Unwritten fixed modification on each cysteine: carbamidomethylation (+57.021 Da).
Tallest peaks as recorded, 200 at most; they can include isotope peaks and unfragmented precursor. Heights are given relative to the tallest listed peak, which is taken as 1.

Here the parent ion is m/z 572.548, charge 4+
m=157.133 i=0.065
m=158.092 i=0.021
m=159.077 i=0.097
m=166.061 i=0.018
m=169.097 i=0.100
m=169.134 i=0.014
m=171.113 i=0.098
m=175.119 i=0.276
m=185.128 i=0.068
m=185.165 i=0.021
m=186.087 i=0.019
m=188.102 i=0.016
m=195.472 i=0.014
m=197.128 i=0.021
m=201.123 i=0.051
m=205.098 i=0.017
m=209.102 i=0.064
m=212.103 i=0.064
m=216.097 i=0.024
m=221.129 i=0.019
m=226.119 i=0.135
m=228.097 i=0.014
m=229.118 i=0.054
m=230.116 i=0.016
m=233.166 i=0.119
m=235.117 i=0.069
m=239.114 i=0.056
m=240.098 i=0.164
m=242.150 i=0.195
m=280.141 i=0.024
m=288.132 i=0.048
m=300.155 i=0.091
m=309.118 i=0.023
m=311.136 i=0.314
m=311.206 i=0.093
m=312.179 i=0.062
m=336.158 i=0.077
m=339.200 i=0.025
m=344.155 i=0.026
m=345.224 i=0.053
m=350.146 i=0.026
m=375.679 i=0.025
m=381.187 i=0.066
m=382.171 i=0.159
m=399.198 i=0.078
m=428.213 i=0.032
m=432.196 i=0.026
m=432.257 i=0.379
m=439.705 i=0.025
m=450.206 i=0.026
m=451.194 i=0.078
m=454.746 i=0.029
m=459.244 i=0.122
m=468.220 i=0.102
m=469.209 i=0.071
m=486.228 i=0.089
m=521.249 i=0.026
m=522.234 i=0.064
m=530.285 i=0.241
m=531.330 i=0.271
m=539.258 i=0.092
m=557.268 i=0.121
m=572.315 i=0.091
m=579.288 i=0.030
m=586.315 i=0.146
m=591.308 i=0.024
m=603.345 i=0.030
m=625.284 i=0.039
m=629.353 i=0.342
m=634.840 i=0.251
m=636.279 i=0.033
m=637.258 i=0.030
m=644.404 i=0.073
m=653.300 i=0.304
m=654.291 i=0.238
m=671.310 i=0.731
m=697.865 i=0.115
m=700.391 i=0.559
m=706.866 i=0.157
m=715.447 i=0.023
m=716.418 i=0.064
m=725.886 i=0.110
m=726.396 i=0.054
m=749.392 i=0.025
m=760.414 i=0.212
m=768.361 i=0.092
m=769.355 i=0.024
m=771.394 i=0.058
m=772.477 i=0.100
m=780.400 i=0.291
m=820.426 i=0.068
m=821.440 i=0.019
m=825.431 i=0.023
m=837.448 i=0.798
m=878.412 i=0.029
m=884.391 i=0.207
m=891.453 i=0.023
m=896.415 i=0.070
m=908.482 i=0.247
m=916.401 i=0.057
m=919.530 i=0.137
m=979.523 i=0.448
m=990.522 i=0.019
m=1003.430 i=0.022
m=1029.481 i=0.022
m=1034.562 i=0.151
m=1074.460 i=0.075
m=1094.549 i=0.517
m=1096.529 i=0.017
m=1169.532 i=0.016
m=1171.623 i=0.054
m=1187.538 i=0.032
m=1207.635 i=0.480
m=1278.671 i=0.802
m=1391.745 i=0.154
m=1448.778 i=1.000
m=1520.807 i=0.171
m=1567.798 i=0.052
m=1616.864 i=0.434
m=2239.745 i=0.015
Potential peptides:
#1 QQAASANPAGLALDAAHAVAFHR (prob. 99%)
Modifications: none
Chemical formula: C99H155N33O30
Share of listed intensity explained: 71%
Bond coverage: 19 of 22
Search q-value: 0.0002
Protein match: Cytochrome b-c1 complex subunit 2, mitochondrial (BJF96_g4910, A0A2J8D2Q4)
Residues: 161-183
Protein's organism: Verticillium dahliae
Observed mass: 2286.163 Da
Residues whose order the peaks leave open: Q1-A4
Ion assignments: 157.133 -> int. LA-CO | 158.092 -> y1-NH3 | 159.077 -> int. AS | 169.097 -> int. PA | 171.113 -> int. GL | 175.119 -> y1 | 185.128 -> int. LA | 186.087 -> int. AN | 201.123 -> int. LD-CO | 209.102 -> int. AH | 212.103 -> int. NP | 226.119 -> int. PAG | 229.118 -> int. LD | 239.114 -> b2-H2O | 240.098 -> b2-NH3 | 242.150 -> int. AGL | 280.141 -> int. AAH | 300.155 -> int. ALD | 311.136 -> b3-NH3 | 312.179 -> y2 | 339.200 -> int. PAGL | 344.155 -> int. ASAN | 381.187 -> b4-H2O | 382.171 -> b4-NH3 | 399.198 -> b4 | 454.746 -> y8²⁺ | 459.244 -> y3 | 468.220 -> b5-H2O | 469.209 -> b5-NH3 | 486.228 -> b5 | 530.285 -> y4 | 539.258 -> b6-H2O | 557.268 -> b6 | 629.353 -> y5 | 653.300 -> b7-H2O | 654.291 -> b7-NH3 | 671.310 -> b7 | 700.391 -> y6 | 760.414 -> y15²⁺ | 768.361 -> b8 | 820.426 -> y7-NH3 | 837.448 -> y7 | 878.412 -> b10-H2O | 891.453 -> y8-NH3 | 896.415 -> b10 | 908.482 -> y8 | 979.523 -> y9 | 1094.549 -> y10 | 1207.635 -> y11 | 1278.671 -> y12 | 1391.745 -> y13 | 1448.778 -> y14 | 1616.864 -> y16

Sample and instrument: Derived from Verticillium dahliae JR2. Mycelia grown 2 days in simulated xylem medium in light; GFP-trap pull-down; chloroform-methanol extraction; trypsin digestion with RapiGest; StageTip cleanup; LC-MS/MS on Q Exactive HF (HCD); MaxQuant/Perseus label-free analysis. The sample: strain: JR2; material: mycelium; medium: simulated xylem medium; time: 2 days; extract: GFP pull-down eluate. Protein digestion was performed with trypsin. Instrument of acquisition: Q Exactive HF. Peaks come from MaxQuant's processed lists, in which most multiply charged fragments are given as 1+.